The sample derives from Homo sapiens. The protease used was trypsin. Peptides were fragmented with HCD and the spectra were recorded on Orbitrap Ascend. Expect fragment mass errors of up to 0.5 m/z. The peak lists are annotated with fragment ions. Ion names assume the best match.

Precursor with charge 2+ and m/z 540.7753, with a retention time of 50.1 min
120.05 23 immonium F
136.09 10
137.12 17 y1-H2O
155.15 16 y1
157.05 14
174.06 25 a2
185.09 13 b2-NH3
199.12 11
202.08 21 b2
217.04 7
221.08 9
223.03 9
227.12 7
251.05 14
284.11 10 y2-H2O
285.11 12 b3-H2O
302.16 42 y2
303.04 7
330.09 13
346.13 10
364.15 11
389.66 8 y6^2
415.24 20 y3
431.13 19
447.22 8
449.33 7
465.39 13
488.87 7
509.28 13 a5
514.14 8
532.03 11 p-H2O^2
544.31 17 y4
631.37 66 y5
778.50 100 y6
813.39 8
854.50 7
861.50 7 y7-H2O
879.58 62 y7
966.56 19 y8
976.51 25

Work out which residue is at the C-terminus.
It is lysine (K).

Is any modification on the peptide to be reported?
Yes, as follows: a heavy SILAC label on K9.

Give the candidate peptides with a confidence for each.
NSTFSEIFK[+8.0142]
Estimated confidence: almost certain, 99%

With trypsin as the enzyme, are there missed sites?
None were missed.

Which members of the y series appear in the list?
y1, y2, y3, y4, y5, y6, y7 and y8.

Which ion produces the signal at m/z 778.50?
The identity of the m/z 778.50 peak is y6: the last 6 residues (FSEIFK), charge 1+.

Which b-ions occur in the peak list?
b2.